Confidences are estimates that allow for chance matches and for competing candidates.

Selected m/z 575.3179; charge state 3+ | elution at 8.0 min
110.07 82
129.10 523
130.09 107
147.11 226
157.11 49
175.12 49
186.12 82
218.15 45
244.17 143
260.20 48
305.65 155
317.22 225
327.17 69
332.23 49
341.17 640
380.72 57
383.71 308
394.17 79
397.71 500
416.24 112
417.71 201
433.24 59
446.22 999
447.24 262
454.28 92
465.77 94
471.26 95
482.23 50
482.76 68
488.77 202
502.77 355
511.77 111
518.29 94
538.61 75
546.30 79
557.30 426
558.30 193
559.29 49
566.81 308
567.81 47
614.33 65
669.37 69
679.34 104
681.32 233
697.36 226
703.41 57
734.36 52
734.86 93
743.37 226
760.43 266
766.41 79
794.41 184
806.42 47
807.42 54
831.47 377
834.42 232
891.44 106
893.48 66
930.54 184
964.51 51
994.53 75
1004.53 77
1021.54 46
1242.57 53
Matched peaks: {"147.11": "y1", "218.15": "y2", "518.29": "y6", "703.41": "y8", "760.43": "y9", "380.72": "y9++", "831.47": "y10", "416.24": "y10++", "930.54": "y11", "465.77": "y11++", "482.23": "b4", "305.65": "b6++", "681.32": "b7", "341.17": "b7++", "794.41": "b8", "397.71": "b8++", "893.48": "b9", "447.24": "b9++", "964.51": "b10", "482.76": "b10++", "1021.54": "b11", "129.10": "y1-H2O", "130.09": "y1-NH3", "766.41": "a8", "186.12": "int. GK", "110.07": "imm H"}
Peptide call: RMGHAGAIVAGGKGTAAAK
Estimated confidence: near certain
Modifications: none
Chemical formula: C72H126N26O21S
Monoisotopic mass: 1722.9312 Da
Mass error: +0.4 ppm
Bond coverage: 10 of 18
Organism: Akkermansia muciniphila
Probable second peptide in the scan: RPGSEAVHGIK (2+, m/z 575.82): y2 260.20, y3 317.22, b7 697.36, b8 834.42, b9 891.44, y10 994.53, b10 1004.53

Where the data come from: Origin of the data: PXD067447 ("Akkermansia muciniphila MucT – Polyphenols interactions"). organism=Akkermansia muciniphila ATCC BAA-835. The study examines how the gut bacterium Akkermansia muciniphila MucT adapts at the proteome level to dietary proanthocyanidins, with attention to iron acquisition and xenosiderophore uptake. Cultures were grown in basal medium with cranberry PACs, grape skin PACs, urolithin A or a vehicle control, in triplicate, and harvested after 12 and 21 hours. The sample: strain: MucT (ATCC BAA-835); material: cells; medium: basal medium; treatment: vehicle control; time: 12 h. The peptides result from digestion with trypsin. How were the spectra acquired? On Orbitrap Exploris 480, using HCD.